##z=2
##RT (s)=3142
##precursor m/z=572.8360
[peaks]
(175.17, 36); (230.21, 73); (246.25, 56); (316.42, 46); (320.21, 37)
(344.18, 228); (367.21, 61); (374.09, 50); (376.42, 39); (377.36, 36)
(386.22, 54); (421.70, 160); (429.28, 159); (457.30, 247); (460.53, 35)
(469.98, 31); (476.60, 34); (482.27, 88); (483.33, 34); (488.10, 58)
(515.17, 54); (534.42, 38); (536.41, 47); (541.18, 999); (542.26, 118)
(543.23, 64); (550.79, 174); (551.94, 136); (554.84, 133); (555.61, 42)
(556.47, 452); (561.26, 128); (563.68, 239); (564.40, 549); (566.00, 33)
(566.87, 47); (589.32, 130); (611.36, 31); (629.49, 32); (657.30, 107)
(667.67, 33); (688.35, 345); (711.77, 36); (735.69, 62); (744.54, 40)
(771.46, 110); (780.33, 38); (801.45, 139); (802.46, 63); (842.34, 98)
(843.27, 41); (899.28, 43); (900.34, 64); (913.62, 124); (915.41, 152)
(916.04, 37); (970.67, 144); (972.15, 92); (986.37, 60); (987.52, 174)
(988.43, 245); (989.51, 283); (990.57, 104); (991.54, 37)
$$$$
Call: (+229.16)-NIVTNAAGR
Conf.: 0.99
Elemental formula: C45[13C]4H86N15[15N]O15; Calculated mass: 1143.6563 Da; Mass error: +1.0 ppm; Intensity explained: 33%; Protein match: Tubulin-tyrosine ligase (PAPYR_4157, A0ABQ8UKM7); Residues: 1897-1905; Organism: Paratrimastix pyriformis; Measured neutral mass: 1143.657 Da; Order not shown by the fragments: none
Fragment assignments: b3 (556.47); y7 (688.35); b2 (457.30); parent-18^2 (563.68); b1 (344.18); a2 (429.28); b8 (970.67); y8 (801.45); y6 (589.32); b7 (913.62); b5 (771.46); b4 (657.30); y8+i (802.46); y1 (175.17)

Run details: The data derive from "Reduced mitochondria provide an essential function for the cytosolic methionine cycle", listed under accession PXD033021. The sample originates from Paratrimastix pyriformis. Conditions of this sample: material: cells; tmt channels: differential centrifugation subcellular fractions (LOPIT). Digest: trypsin. These are CID spectra acquired on Orbitrap Fusion. Expect fragment mass errors of up to 0.5 m/z.